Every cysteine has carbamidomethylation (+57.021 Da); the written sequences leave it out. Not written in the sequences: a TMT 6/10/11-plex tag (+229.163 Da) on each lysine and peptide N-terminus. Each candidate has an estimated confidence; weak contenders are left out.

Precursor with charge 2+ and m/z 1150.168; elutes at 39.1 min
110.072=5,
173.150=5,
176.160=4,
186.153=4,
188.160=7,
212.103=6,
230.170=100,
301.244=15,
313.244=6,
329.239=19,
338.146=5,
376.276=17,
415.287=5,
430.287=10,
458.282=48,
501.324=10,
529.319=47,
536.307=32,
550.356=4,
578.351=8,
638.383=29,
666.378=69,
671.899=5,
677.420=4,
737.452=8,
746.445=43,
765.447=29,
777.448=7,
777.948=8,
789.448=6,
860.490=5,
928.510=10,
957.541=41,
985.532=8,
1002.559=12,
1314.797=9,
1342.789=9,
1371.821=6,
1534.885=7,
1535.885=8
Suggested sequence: VEAHVYGKPNPICK [high]
Formula: C96[13C]12H174N23[15N]3O26S
Bond coverage: 12 of 13
Matched peaks:
110.072=5 imm(H),
173.150=5 none,
176.160=4 none,
186.153=4 none,
188.160=7 none,
212.103=6 internal PN,
230.170=100 tag ion,
301.244=15 a(1),
313.244=6 none,
329.239=19 b(1),
338.146=5 internal EAH,
376.276=17 y(1),
415.287=5 internal GK,
430.287=10 a(2),
458.282=48 b(2),
501.324=10 a(3),
529.319=47 b(3),
536.307=32 y(2),
550.356=4 none,
578.351=8 internal YGK,
638.383=29 a(4),
666.378=69 b(4),
671.899=5 b(8)(2+),
677.420=4 internal VYGK,
737.452=8 a(5),
746.445=43 y(4),
765.447=29 b(5),
777.448=7 b(10)(2+),
777.948=8 b(10)(2+) isotope,
789.448=6 none,
860.490=5 y(5),
928.510=10 b(6),
957.541=41 y(6),
985.532=8 b(7),
1002.559=12 none,
1314.797=9 y(7),
1342.789=9 b(8),
1371.821=6 y(8),
1534.885=7 y(9),
1535.885=8 b(10)-18

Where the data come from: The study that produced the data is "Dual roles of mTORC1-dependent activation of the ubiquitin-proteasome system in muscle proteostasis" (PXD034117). This sample is of Mus musculus origin. Recorded for this sample: material: skeletal muscle. Enzyme: trypsin. Acquisition was done on Q Exactive HF.